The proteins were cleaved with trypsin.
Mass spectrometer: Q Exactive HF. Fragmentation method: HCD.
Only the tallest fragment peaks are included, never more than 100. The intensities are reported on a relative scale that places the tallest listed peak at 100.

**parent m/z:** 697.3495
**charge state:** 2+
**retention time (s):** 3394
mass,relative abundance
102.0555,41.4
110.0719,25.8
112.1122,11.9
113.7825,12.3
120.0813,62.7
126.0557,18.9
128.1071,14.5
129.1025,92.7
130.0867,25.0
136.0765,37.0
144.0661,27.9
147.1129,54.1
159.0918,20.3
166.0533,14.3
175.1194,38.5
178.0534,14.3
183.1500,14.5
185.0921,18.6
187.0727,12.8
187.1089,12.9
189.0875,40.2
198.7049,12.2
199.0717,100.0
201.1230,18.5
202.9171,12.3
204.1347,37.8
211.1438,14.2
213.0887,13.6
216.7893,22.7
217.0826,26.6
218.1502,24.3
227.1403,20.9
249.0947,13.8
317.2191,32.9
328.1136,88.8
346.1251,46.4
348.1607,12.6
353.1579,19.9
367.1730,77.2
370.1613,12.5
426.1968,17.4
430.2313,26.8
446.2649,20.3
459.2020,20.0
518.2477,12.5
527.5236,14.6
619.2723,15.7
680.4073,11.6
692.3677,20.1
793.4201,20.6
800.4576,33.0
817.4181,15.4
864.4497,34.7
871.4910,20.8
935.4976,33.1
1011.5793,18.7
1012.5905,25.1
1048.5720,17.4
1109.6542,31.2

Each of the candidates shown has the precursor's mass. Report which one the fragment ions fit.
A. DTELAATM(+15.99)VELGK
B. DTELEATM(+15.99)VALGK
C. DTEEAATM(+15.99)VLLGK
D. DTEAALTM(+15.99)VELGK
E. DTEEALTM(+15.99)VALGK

Which one? A, DTELAATM(+15.99)VELGK. The b and y ion matches total 11 for A, 8 for B, 6 for C, 9 for D and 6 for E.

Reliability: 0.99
What each peak is: 199.0717 is b2-18; 129.1025 is y1-18; 328.1136 is b3-18; 147.1129 is y1; 346.1251 is b3; 102.0555 is E immonium; 189.0875 is a2; 204.1347 is y2; 864.4497 is y8; 935.4976 is y9; 800.4576 is y8-64; 317.2191 is y3; 217.0826 is b2; 130.0867 is y1-17; 871.4910 is y9-64; 793.4201 is y7; 446.2649 is y4; 692.3677 is y6; 1048.5720 is y10; 187.1089 is y2-17; 348.1607 is internal TM(+15.99)V